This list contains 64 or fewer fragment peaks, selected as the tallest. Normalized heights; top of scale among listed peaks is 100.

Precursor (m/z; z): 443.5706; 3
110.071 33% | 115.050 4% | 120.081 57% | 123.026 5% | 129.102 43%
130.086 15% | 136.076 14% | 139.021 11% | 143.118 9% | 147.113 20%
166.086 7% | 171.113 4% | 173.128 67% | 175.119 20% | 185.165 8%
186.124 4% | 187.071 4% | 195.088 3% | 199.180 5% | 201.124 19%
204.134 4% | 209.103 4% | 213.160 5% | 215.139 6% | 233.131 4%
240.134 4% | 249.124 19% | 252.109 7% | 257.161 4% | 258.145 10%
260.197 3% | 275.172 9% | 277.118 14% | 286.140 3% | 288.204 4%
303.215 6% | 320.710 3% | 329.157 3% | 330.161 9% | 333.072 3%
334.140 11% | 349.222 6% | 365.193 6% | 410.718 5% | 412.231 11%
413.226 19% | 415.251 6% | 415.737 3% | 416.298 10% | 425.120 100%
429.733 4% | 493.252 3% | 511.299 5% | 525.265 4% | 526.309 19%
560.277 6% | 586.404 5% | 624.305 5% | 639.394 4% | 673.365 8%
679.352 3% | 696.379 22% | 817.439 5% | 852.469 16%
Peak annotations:
147.113 → y1 +K
204.134 → y2 +G
275.172 → y3 +A
412.231 → y4 +H
511.299 → y5 +V
696.379 → y7 +GQ
852.469 → y9 +GV
201.124 → b2 +TV
129.102 → y1-H2O
130.086 → y1-NH3
186.124 → y2-H2O
257.161 → y3-H2O
258.145 → y3-NH3
679.352 → y7-NH3
173.128 → a2
286.140 → EGV internal
334.140 → FEG internal
365.193 → QVH internal
110.071 → Imm-H
120.081 → Imm-F
Best match: TVFEGVGQVHAGK
Conf.: secure
Lower-ranked matches: none in contention
Mods: none | Elemental formula: C59H93N17O18 | Theoretical neutral mass: 1327.6884 Da | Precursor mass error: +1.1 ppm | Bond coverage: 8 of 12 | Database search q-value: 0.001 | Termini: one end was not made by the enzyme | Order taken from the database: T1-V2, F3-E4, G5-V6, G7-Q8

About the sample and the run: Protease: trypsin. Mass spectrometer: Orbitrap Exploris 480. Fragmentation method: HCD.